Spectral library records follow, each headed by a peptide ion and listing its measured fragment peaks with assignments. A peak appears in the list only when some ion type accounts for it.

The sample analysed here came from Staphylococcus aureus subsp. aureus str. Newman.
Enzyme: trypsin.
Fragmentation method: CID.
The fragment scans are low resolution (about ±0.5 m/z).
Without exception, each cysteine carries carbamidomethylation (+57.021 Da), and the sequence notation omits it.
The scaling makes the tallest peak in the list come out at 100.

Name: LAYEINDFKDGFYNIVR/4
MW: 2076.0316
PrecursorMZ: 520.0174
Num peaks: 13
274.17 54 y2
387.33 46 y3
388.43 12 y3 13C
501.41 71 y4
590.35 24 b5
630.10 31 y10(2+)
631.84 48 y15(3+)
687.34 18 y11(2+) or b6-17
707.64 80 b12(2+)
744.71 26 y12(2+)
789.06 22 b13(2+)
801.28 21 y13(2+) or b7-18
846.23 100 b14(2+)
Reliability: 0.99

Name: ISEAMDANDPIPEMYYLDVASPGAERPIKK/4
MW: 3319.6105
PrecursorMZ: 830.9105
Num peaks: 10
722.41 100 y19(3+)
947.33 5 b9
948.52 2 b9 13C
1044.62 3 b10
1045.58 2 b10 13C
1082.91 60 y19(2+) or y10
1140.59 3 b11-17
1141.73 2 b11-17 13C
1157.61 14 b11
1158.70 7 b11 13C
Reliability: 0.99